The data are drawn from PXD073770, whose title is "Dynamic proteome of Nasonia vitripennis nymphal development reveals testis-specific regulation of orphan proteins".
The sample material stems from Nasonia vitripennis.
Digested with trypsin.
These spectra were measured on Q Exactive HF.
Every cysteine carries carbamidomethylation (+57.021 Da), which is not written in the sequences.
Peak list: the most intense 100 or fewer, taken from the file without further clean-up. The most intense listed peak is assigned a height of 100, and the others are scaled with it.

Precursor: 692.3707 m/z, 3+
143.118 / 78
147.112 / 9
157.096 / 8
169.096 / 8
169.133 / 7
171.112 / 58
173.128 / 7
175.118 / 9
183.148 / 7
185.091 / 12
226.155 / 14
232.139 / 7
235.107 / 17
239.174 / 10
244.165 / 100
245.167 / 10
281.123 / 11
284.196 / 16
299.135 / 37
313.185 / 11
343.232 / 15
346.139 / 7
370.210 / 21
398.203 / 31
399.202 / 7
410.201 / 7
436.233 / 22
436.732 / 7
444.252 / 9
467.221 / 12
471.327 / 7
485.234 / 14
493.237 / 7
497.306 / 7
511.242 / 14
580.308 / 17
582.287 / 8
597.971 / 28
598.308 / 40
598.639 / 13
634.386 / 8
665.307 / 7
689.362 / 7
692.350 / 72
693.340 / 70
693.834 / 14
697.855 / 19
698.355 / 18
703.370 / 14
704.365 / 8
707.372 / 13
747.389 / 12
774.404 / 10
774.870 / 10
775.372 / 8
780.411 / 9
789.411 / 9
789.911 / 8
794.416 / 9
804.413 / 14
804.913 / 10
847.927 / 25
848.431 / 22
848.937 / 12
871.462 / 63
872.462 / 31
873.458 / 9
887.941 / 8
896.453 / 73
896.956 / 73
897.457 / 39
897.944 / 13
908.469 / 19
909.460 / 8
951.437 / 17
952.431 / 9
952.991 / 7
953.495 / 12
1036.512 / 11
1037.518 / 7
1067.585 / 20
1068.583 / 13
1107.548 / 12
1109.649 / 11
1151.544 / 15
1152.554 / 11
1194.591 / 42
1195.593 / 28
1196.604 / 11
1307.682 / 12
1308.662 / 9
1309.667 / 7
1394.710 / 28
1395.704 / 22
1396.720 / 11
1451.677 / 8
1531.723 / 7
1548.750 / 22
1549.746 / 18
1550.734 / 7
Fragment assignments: y1 147.112 | y2 244.165 | y3 343.232 | y4 471.327 | y5 634.386 | y6 794.416 | y7 908.469 | y8 1036.512 | y9 1107.548 | y10 1194.591 | y11 1307.682 | y12 1394.710 | y12 2+ 697.855 | y13 2+ 747.389 | y14 2+ 804.413 | y15 2+ 847.927 | y16 2+ 896.453 | y16 3+ 597.971 | y17 2+ 952.991 | b2 171.112 | b3 284.196 | y2-H2O 226.155 | y16-NH3 2+ 887.941 | a2 143.118 | int. PS-CO 157.096 | int. PS 185.091 | int. PSN-H2O 281.123 | int. PSN 299.135 | int. PSNV 398.203 | int. PSNVS 485.234 | y2 iso1 245.167 | int. PSNV iso1 399.202 | y16 3+ iso1 598.308 | y16 3+ iso2 598.639 | y12 2+ iso1 698.355 | y14 2+ iso1 804.913 | y15 2+ iso1 848.431 | y15 2+ iso2 848.937 | y16 2+ iso1 896.956 | y16 2+ iso2 897.457 | y17 2+ iso1 953.495 | y8 iso1 1037.518 | y10 iso1 1195.593 | y10 iso2 1196.604 | y12 iso1 1395.704
Leading candidate: GILPSNVSISAQNCYKVPK
Certainty: 99%
Alternatives: none found
Mods: only the fixed ones; Chemical formula: C91H151N25O28S; Calculated monoisotopic mass: 2074.0881 Da; Bond coverage: 17 of 18; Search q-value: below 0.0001; Source protein: Triosephosphate isomerase (100114064, A0A7M7IUE0); Stretches of unproven order: G1-I2